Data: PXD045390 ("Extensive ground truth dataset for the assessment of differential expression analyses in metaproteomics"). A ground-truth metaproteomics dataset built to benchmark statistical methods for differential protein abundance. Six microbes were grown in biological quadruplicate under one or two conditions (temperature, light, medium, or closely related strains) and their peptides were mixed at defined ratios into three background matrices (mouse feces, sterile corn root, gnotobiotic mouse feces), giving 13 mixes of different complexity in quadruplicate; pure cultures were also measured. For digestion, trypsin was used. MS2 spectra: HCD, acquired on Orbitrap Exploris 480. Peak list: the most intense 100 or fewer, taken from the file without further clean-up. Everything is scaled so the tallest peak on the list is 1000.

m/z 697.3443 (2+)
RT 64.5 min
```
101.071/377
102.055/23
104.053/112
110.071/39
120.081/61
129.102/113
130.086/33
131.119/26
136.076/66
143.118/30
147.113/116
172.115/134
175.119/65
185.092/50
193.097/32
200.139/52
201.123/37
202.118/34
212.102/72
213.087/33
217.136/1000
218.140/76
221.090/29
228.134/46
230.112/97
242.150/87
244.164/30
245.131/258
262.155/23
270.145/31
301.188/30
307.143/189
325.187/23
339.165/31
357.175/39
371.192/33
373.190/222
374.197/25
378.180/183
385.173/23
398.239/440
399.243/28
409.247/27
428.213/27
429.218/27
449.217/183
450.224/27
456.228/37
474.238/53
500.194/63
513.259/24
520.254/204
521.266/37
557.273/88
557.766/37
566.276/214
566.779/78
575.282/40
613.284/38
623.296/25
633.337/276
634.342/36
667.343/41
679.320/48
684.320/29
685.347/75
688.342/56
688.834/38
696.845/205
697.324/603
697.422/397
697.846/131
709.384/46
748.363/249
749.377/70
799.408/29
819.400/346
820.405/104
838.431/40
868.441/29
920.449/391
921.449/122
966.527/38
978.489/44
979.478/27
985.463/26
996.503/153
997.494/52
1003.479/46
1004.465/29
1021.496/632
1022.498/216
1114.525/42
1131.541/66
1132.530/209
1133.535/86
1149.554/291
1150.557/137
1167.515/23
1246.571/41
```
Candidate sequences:
1. MIQTTADLAAAC(cam)K 0.99
Modified residues: carbamidomethylation on C12
Molecular formula: C57H100N16O20S2
Theoretical neutral mass: 1392.6741 Da
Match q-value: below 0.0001
Precursor neutral mass: 1392.674 Da
Assigned peaks: 217.136 -> a2, 1021.496 -> y10, 920.449 -> y9, 101.071 -> immonium Q, 819.400 -> y8, 1149.554 -> y11, 633.337 -> y6, 245.131 -> b2, 748.363 -> y7, 373.190 -> b3, 1022.498 -> y10+i, 566.276 -> y11-H2O^2, 1132.530 -> y11-NH3, 520.254 -> y5, 307.143 -> y2, 449.217 -> y4, 378.180 -> y3, 1150.557 -> y11+i, 921.449 -> y9+i, 147.113 -> y1, 129.102 -> y1-H2O, 104.053 -> immonium M, 820.405 -> y8+i, 230.112 -> internal QT, 557.273 -> b5-H2O, 242.150 -> internal IQ, 1133.535 -> y11-NH3+i, 566.779 -> y11-H2O^2+i, 218.140 -> a2+i, 212.102 -> internal QT-H2O, 1131.541 -> y11-H2O, 688.342 -> parent-H2O^2, 474.238 -> b4, 1003.479 -> y10-H2O, 575.282 -> b5, 688.834 -> parent-NH3^2, 456.228 -> b4-H2O, 634.342 -> y6+i, 202.118 -> internal QT-CO, 130.086 -> y1-NH3, 371.192 -> internal ADLA, 1004.465 -> y10-NH3, 450.224 -> y4+i, 374.197 -> b3+i